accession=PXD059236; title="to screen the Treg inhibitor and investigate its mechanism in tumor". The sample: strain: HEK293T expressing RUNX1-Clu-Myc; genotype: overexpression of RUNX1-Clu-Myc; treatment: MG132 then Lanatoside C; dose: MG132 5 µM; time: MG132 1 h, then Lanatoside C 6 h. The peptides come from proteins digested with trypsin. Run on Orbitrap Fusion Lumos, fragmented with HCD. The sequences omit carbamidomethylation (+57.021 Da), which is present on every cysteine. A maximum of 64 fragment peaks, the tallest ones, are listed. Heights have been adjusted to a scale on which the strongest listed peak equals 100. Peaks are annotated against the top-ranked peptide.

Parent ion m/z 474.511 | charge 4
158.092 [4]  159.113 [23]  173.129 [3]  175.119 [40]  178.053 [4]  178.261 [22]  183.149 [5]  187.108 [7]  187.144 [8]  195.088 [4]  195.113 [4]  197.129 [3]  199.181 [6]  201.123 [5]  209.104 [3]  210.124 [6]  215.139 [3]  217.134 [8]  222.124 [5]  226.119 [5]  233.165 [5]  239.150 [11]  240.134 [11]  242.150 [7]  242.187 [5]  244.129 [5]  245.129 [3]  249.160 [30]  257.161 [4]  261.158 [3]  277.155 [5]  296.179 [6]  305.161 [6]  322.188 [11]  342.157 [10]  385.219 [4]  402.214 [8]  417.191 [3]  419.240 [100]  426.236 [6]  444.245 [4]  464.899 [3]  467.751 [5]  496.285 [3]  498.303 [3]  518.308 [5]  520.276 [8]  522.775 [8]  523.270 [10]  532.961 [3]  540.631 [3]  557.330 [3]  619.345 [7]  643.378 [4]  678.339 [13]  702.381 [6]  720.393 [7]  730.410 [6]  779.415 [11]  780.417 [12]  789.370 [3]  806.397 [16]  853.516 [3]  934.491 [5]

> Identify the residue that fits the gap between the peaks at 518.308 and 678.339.
A gap of 160.031 fits cysteine (C) with carbamidomethylation, residue mass 160.031.

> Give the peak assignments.
- 158.092: y(1)-NH3
- 173.129: internal VT-CO
- 175.119: y(1)
- 187.144: internal TL-CO
- 197.129: internal VP
- 201.123: internal VT
- 210.124: y(3)++
- 215.139: internal TL
- 217.134: internal PF-CO
- 242.150: internal LQ
- 242.187: internal LK
- 244.129: internal KD
- 245.129: internal PF
- 249.160: a(2)
- 257.161: internal QK
- 277.155: b(2)
- 305.161: y(2)-NH3
- 322.188: y(2)
- 385.219: internal QKQ
- 402.214: y(3)-NH3
- 417.191: internal KQC
- 419.240: y(3)
- 426.236: y(10)+++
- 444.245: internal KDVT
- 467.751: y(7)++
- 498.303: internal LQKQ
- 518.308: y(4)
- 520.276: b(4)
- 523.270: y(8)-NH3++
- 619.345: b(5)
- 678.339: y(5)
- 702.381: b(6)-H2O
- 720.393: b(6)
- 789.370: y(6)-NH3
- 806.397: y(6)
- 934.491: y(7)

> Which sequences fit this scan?
YLKDVTLQKQCVPFR (99%)

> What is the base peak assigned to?
Identity of m/z 419.240: y(3) - the last 3 residues (PFR), charge 1+.

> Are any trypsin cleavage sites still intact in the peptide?
2 missed, following K3 and K9.

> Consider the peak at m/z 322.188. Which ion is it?
That peak, m/z 322.188, is y(2): the last 2 residues (FR), charge 1+.